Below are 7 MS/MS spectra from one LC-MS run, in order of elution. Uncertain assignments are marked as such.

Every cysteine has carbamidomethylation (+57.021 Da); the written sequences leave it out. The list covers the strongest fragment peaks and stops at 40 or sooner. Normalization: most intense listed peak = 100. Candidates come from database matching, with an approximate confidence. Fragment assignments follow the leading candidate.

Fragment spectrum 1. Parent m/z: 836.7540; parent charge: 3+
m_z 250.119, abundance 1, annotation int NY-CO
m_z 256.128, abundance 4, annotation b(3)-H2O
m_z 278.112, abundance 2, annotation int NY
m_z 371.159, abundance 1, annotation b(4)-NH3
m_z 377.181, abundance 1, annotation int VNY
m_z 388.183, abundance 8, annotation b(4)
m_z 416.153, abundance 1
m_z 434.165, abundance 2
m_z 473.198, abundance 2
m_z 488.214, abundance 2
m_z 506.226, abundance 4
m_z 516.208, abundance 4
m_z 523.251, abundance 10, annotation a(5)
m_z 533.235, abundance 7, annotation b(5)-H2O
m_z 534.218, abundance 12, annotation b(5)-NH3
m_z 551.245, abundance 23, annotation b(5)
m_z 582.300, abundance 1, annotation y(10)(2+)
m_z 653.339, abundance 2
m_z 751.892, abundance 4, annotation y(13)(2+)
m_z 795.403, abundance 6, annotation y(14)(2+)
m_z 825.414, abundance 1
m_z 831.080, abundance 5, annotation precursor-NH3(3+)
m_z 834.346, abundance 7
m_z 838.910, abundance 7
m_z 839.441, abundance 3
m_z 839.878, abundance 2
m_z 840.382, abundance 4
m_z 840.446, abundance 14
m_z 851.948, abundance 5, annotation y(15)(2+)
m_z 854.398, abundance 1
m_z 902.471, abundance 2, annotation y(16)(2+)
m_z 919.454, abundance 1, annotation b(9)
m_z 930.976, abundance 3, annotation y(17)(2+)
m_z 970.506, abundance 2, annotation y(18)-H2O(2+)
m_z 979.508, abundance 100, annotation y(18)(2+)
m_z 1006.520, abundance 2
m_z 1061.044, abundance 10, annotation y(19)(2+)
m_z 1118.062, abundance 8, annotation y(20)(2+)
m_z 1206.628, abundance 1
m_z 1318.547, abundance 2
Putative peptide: SSVNYPGTLSPLEPNRPSPQPDR (very likely, 90%)

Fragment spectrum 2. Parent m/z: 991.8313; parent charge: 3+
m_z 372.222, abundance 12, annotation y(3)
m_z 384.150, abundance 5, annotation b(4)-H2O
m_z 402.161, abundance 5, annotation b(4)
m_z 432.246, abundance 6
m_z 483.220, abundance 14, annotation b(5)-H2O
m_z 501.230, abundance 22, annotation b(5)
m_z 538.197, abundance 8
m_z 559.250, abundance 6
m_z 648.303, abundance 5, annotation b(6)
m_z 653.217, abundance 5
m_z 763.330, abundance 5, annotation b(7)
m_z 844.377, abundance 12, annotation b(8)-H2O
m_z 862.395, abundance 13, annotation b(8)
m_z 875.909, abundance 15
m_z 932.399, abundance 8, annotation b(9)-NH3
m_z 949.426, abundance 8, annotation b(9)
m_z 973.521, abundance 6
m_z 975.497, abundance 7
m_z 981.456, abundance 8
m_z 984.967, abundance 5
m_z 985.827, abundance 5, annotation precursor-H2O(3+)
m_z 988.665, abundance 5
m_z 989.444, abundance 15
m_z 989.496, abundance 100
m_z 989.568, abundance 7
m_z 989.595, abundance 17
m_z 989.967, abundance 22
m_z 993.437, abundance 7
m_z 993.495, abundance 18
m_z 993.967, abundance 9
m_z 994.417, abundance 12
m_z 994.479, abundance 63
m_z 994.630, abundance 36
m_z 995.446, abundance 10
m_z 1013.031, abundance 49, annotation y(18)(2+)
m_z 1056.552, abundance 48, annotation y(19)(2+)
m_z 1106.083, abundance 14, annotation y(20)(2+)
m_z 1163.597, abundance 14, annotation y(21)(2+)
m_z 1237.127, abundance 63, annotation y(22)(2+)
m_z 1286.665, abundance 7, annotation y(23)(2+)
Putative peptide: GENTVFDVSPPVM[Oxidation]PVSVEHQHVTVPQK (very likely, 90%)

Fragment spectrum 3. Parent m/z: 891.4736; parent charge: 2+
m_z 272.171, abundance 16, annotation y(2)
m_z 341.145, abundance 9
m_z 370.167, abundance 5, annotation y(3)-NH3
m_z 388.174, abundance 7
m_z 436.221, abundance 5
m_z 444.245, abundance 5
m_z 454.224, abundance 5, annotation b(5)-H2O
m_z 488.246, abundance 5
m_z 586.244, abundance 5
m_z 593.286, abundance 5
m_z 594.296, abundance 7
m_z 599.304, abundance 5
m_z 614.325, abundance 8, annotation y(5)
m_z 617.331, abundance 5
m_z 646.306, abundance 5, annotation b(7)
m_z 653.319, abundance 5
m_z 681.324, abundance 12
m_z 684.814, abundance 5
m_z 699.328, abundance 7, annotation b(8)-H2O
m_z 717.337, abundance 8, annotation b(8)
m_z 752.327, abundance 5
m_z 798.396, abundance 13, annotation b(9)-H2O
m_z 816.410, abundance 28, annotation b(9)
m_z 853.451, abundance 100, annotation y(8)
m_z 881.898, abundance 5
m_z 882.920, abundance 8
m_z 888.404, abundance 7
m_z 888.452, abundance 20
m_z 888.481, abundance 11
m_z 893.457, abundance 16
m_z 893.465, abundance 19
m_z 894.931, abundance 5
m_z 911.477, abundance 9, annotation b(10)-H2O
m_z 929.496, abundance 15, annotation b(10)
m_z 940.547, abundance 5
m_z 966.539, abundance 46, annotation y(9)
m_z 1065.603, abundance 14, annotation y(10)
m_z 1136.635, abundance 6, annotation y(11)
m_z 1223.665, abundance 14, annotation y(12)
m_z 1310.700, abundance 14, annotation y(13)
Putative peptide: EAISASSAVLPAANIDPR (very likely, 90%)

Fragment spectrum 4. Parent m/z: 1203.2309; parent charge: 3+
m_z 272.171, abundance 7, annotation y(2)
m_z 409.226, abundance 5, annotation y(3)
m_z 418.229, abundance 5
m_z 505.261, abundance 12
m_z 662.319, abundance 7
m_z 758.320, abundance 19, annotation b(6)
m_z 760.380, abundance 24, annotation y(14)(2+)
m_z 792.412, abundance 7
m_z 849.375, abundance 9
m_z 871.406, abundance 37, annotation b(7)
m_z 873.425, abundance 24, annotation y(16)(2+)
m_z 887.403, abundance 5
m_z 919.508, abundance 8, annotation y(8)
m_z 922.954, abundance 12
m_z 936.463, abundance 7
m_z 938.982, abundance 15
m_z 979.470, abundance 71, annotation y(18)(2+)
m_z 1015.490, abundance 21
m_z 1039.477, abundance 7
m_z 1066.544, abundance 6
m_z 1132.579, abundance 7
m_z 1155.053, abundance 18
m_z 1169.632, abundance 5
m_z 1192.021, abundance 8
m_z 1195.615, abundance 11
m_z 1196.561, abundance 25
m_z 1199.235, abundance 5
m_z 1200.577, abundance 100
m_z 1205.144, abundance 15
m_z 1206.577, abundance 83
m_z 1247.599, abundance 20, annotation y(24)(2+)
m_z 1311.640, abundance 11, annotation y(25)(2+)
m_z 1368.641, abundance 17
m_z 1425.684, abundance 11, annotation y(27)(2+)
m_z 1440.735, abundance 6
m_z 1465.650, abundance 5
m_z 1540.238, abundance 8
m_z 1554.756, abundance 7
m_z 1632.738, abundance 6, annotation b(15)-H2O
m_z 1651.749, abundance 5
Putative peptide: [Acetyl]-TEEQDLIDQSPPPSAPDPEPNSSTNPNSVIHPR (very likely, 90%)

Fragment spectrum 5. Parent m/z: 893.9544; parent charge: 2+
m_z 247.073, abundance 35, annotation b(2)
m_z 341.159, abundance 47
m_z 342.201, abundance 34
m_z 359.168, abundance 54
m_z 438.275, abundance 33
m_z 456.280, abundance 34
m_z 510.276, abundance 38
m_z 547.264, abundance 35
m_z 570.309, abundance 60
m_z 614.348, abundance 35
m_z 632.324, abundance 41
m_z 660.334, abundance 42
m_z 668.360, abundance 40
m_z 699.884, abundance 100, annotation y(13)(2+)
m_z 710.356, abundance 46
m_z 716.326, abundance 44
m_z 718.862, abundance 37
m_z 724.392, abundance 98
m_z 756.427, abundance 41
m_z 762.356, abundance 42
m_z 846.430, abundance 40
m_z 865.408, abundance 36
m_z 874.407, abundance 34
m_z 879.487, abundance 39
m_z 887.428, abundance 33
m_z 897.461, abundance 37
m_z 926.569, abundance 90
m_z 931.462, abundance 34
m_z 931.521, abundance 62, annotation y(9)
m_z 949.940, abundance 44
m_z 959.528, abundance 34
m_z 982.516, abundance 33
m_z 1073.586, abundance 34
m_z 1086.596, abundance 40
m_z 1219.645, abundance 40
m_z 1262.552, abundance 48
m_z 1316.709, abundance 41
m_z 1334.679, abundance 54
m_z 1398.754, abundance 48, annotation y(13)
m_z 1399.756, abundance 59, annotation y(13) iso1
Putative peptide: DMAAPELQSLAATALER (toss-up, 60%); something unlisted (toss-up, 40%)

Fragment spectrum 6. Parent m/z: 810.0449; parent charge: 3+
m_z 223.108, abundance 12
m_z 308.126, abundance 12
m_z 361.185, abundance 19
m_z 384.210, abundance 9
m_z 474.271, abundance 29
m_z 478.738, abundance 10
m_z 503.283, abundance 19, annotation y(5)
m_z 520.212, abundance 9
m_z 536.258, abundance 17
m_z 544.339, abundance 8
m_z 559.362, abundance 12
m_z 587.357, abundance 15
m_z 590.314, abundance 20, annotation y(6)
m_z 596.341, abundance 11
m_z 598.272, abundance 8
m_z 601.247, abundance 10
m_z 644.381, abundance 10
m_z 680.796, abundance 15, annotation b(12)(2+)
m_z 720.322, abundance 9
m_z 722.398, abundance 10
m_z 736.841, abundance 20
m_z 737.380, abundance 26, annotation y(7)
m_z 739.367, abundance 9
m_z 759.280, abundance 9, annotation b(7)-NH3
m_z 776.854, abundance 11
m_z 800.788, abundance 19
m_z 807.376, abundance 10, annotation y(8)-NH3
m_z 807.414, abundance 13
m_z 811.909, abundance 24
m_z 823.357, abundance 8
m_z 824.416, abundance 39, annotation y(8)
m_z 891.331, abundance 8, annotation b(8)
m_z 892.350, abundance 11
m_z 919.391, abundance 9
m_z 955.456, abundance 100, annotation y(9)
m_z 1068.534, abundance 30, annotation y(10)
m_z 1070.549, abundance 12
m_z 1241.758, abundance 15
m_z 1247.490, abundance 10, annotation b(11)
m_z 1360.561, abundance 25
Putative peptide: DKNEDSSDLQDLIMSFSGLGEK (very likely, 90%)

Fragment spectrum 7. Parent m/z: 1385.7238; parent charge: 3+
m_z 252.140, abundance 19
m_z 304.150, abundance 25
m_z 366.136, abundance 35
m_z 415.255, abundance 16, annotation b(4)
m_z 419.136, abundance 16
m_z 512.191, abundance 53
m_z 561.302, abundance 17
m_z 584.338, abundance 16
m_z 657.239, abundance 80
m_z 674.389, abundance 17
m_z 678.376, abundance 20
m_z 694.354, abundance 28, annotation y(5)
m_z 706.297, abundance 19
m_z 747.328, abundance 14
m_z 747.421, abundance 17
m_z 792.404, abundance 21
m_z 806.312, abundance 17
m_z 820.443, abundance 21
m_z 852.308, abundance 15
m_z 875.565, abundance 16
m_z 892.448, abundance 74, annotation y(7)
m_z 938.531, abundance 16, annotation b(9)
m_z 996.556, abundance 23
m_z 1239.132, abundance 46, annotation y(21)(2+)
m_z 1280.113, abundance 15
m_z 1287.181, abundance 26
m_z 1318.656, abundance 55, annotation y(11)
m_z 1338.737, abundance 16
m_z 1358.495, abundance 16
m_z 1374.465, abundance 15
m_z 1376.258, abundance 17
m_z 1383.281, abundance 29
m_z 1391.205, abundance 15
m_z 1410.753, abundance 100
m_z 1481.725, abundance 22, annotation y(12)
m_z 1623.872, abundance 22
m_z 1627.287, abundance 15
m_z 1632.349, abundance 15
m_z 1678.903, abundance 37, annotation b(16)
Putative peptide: TVITPDPTINIDELGVPWSIALNLTYPETVTPYNIER (toss-up, 60%); something unlisted (toss-up, 40%)

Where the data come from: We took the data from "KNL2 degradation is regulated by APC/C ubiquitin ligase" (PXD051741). Taxon: Arabidopsis thaliana. The sample was digested using trypsin. Instrument: maXis.